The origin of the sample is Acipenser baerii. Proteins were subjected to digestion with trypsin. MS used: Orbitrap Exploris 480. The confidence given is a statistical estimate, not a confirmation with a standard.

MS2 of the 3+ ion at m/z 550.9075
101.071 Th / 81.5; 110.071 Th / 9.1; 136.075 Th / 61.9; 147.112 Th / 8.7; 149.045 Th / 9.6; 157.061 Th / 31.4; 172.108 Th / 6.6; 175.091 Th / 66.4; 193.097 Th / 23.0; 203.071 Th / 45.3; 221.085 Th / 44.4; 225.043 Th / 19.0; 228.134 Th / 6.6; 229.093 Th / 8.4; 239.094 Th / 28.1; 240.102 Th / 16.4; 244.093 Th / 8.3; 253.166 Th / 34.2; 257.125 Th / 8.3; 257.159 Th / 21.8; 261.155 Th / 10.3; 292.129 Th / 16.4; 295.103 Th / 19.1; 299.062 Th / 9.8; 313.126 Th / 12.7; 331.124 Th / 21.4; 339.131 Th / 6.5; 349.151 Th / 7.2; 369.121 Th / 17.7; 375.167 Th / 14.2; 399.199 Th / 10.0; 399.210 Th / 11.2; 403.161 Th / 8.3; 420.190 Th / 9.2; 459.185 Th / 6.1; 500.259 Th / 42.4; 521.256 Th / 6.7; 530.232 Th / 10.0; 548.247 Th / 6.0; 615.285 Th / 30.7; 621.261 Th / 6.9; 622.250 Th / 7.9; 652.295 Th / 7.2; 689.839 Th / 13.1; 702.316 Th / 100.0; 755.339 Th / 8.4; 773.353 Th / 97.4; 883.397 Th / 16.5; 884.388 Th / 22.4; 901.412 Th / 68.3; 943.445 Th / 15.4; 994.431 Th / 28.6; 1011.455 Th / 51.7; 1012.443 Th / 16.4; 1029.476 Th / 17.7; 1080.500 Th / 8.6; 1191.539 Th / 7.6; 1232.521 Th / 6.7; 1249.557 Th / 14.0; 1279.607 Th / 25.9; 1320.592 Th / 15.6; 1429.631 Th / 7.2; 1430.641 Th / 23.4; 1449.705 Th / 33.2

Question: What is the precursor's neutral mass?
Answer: It comes to 1649.701 Da, via (m/z − 1.00728) × 3.

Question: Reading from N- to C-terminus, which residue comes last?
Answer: Residue: arginine (R).

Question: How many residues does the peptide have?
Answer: The peptide has 15 residues.

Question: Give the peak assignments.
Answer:
  399.210 y3 +SHR
  500.259 y4 +T
  615.285 y5 +D
  702.316 y6 +S
  773.353 y7 +A
  901.412 y8 +Q
  1029.476 y9 +Q
  1249.557 y11 +GY
  1320.592 y12 +A
  331.124 b3 +SDQ
  459.185 b5 +AG
  622.250 b6 +Y
  755.339 y7-H2O
  883.397 y8-H2O
  884.388 y8-NH3
  1011.455 y9-H2O
  1012.443 y9-NH3
  1232.521 y11-NH3
  1430.641 y13-H2O
  244.093 internal-DQ
  257.125 internal-QQ
  292.129 internal-YQ
  349.151 internal-GYQ
  420.190 internal-YQQ
  101.071 imm(Q)
  110.071 imm(H)
  136.075 imm(Y)

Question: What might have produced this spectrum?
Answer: SDQAGYQQASDTSHR
ID confidence: very high

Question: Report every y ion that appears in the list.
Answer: y3, y4, y5, y6, y7, y8, y9, y11 and y12.

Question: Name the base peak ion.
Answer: m/z 702.316 is labelled y6, which refers to the last 6 residues (SDTSHR), charge 1+.

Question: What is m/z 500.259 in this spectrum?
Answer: mz=500.259; ion=y4; description=the last 4 residues (TSHR), charge 1+